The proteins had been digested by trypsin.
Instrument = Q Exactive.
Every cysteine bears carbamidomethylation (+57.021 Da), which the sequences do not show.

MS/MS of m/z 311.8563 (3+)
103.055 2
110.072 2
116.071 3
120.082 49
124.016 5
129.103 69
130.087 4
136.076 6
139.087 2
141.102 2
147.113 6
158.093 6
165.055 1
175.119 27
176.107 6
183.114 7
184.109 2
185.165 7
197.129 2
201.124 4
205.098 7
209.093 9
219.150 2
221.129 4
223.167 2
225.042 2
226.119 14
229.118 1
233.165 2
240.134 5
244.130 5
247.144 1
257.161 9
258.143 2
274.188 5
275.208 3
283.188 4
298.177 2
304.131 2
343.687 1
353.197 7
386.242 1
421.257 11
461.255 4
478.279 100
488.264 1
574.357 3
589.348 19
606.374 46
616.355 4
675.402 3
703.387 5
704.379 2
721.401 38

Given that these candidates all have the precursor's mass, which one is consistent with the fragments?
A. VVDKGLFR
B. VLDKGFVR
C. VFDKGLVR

B, sequence VLDKGFVR.

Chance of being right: 0.99
Fragment annotation: {"Imm-F": 120.082, "y1-NH3": 158.093, "y1": 175.119, "a2": 185.165, "int. LD-CO": 201.124, "int. GF": 205.098, "int. FV-CO": 219.150, "int. LD": 229.118, "int. DK": 244.130, "int. FV": 247.144, "y2-NH3": 257.161, "y2": 274.188, "y3": 421.257, "y4-NH3": 461.255, "y4": 478.279, "y5-NH3": 589.348, "y5": 606.374, "y6-H2O": 703.387, "y6-NH3": 704.379, "y6": 721.401}